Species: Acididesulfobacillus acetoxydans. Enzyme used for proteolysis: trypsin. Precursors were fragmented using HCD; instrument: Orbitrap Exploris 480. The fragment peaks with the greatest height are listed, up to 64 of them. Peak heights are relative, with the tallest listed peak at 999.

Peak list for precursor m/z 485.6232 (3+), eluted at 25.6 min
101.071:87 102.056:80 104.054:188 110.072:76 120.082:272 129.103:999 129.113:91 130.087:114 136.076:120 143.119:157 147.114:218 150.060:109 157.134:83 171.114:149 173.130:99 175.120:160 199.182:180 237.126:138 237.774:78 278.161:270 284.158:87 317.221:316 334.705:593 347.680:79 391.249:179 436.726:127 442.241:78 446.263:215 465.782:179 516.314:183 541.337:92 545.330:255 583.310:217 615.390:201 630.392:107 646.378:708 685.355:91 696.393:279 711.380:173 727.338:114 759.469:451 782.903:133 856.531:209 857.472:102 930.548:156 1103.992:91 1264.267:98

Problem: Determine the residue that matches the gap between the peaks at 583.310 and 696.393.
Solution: The gap amounts to 113.083; the matching residue is leucine or isoleucine (L/I) at residue mass 113.084.

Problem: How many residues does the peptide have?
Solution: Number of residues: 13.

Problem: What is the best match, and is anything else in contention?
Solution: PEKEVILTVEGLK (very strong, 99%)

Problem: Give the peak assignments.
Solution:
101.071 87 ?
102.056 80 Imm-E
104.054 188 ?
110.072 76 ?
120.082 272 ?
129.103 999 y1-H2O
129.113 91 ?
130.087 114 y1-NH3
136.076 120 ?
143.119 157 ?
147.114 218 y1
150.060 109 ?
157.134 83 ?
171.114 149 ?
173.130 99 ?
175.120 160 ?
199.182 180 ?
237.126 138 ?
237.774 78 ?
278.161 270 ?
284.158 87 ?
317.221 316 y3
334.705 593 ?
347.680 79 ?
391.249 179 ?
436.726 127 ?
442.241 78 ?
446.263 215 y4
465.782 179 ?
516.314 183 ?
541.337 92 ?
545.330 255 y5
583.310 217 b5
615.390 201 ?
630.392 107 ?
646.378 708 y6
685.355 91 ?
696.393 279 b6
711.380 173 ?
727.338 114 ?
759.469 451 y7
782.903 133 ?
856.531 209 ?
857.472 102 ?
930.548 156 ?
1103.992 91 ?
1264.267 98 ?

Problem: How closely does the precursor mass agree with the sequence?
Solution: Theoretical m/z = 485.6203, thus error = +5.9 ppm.

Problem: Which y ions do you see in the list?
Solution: y1, y3, y4, y5, y6 and y7.